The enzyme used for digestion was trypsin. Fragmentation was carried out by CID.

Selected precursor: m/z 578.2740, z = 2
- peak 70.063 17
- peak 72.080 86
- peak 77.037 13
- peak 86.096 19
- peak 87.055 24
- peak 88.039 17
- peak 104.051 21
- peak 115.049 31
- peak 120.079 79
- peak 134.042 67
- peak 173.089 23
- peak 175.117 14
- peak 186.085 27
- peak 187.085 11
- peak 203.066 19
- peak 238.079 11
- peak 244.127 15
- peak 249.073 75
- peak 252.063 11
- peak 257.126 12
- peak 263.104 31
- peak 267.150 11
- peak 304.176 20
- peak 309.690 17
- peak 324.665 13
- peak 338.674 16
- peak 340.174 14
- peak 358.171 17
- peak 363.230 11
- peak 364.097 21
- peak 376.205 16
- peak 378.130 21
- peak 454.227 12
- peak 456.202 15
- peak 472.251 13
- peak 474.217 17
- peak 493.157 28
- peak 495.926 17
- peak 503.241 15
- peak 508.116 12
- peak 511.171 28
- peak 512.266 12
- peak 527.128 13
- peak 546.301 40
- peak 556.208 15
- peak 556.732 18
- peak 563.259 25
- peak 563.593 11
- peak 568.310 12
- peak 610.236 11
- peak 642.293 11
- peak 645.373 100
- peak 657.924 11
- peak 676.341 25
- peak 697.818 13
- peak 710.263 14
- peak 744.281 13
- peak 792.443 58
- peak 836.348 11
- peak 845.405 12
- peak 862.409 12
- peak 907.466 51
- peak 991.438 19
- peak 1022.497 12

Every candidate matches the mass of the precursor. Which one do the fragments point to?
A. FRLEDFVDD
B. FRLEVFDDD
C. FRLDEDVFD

Choose B, FRLEVFDDD. In terms of matched b and y ions, the counts are 7 for A, 11 for B and 3 for C.

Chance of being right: 0.99
Peak assignments:
645.37 b5
72.08 Imm-V
120.08 Imm-F
249.07 y2
134.04 y1
792.44 b6
907.47 b7
546.30 b4
263.10 internal FD
511.17 y4
493.16 y4-18
364.10 y3
378.13 internal FDD
304.18 b2
86.10 Imm-L/I
991.44 y8-17
88.04 Imm-D
503.24 b8-17(2+)
1022.50 b8
610.24 y5